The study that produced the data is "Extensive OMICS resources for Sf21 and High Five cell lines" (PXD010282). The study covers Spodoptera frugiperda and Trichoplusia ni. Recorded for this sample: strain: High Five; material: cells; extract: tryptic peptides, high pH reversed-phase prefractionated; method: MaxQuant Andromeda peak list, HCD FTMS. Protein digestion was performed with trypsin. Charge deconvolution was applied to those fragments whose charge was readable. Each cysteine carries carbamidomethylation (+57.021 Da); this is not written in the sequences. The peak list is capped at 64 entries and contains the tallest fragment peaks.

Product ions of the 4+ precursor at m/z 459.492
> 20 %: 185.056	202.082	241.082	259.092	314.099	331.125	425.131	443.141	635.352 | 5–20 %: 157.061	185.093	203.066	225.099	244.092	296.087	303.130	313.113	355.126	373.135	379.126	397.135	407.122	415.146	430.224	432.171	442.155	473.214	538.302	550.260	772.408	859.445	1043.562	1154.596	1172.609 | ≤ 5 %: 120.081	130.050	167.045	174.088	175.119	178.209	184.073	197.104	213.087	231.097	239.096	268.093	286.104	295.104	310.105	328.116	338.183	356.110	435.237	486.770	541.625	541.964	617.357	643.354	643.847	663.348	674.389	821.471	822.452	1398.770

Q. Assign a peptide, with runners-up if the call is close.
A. DPSHLLEALSHPSYIR
Reliability: very high

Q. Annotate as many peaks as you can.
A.
- y1, 175.12
- a2, 185.09
- b2, 213.09
- SHL internal, 338.18
- y7++, 430.22
- PSHL internal, 435.24
- y8++, 486.77
- y4, 538.30
- y14+++, 541.63
- b5, 550.26
- y5, 635.35
- y11++, 643.35
- b6, 663.35
- y6, 772.41
- y7, 859.45
- y9, 1043.56
- y10-H2O, 1154.60
- y10, 1172.61
- y12, 1398.77

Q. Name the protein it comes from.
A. Endoribonuclease Dicer (LOC113498214, A0A7E5W011, Trichoplusia ni), residues 1843 to 1858 (not unique: other genes encoding it, 1).

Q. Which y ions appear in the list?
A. y1, y4, y5, y6, y7, y8, y9, y10, y11, y12 and y14.

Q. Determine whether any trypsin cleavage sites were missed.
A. Missed cleavages: none.

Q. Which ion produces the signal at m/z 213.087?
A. The ion b2 gives the peak at m/z 213.087; it corresponds to the first 2 residues (DP), charge 1+.